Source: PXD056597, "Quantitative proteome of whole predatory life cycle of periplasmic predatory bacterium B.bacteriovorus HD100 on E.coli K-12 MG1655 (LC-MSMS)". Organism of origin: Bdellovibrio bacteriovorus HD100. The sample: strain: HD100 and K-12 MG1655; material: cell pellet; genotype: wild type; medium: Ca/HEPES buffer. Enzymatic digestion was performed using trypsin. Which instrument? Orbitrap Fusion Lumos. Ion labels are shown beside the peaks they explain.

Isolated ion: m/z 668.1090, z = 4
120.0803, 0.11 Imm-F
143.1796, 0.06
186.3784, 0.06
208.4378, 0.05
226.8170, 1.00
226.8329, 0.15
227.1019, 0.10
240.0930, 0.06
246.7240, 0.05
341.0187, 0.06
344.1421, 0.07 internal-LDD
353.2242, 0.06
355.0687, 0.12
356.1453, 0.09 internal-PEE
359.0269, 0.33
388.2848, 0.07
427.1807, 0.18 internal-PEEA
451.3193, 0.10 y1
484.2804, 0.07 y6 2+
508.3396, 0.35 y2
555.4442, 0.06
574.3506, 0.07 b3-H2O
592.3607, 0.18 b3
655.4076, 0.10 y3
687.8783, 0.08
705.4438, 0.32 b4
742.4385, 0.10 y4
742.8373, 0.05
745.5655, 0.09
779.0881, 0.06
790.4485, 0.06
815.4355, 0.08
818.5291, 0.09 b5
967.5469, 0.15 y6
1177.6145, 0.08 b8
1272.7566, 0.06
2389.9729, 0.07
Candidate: (tmtpro)-SLSLLDDEVPEEAPQSFGK(tmtpro)
Confidence in the match: 99%
Precursor mass error: -0.9 ppm
Intensity explained: 42%
Bonds covered: 9 of 18
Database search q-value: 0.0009
Neutral mass: 2668.407 Da